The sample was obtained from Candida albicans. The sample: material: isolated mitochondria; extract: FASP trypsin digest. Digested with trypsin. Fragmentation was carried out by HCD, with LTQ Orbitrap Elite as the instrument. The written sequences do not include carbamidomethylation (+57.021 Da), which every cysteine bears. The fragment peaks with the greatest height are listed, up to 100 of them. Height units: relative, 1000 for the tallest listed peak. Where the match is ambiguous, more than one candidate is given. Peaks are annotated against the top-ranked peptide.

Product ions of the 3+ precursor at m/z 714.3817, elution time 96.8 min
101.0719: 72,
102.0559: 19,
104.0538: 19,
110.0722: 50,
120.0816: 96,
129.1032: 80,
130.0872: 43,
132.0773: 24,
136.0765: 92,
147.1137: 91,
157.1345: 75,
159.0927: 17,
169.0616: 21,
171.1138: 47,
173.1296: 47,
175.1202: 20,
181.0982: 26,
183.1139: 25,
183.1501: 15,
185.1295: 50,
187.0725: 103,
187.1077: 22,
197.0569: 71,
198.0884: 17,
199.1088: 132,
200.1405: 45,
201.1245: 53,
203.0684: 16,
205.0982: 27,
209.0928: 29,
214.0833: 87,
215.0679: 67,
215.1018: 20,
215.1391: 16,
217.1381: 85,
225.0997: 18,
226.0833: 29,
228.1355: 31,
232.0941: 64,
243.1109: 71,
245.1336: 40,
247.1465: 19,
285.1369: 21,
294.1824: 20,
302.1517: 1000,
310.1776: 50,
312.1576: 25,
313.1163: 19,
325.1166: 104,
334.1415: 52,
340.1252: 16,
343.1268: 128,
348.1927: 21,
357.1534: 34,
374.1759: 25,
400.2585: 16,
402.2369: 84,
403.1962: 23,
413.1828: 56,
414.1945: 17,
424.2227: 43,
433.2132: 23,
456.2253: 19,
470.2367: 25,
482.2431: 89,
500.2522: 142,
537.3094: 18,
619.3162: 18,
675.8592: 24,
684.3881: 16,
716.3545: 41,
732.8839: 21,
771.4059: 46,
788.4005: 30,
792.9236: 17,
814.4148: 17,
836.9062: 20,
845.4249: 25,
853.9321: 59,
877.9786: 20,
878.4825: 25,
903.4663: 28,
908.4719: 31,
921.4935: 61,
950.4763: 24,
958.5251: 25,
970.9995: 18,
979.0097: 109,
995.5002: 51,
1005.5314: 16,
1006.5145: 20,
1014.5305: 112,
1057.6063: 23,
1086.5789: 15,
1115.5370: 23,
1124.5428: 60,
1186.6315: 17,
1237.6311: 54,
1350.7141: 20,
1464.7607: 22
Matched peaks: 147.1137 is y1 +K, 400.2585 is y4 +PGV, 792.9236 is y14 2+, 877.9786 is y16 2+ +GL, 921.4935 is y17 2+ +S, 979.0097 is y18 2+ +D, 1014.5305 is y19 2+ +A, 185.1295 is b2 +IA, 129.1032 is y1-H2O, 130.0872 is y1-NH3, 1005.5314 is y19-H2O 2+, 157.1345 is a2, 101.0719 is imm Q, 136.0765 is imm Y, 878.4825 is y16 2+ 13C
Top hit: IADSGLTALSYTQELRPGVK with a sodium ion in place of a proton (+21.982 Da) (unlocalised)
Conf.: tentative
Neutral mass: 2140.123 Da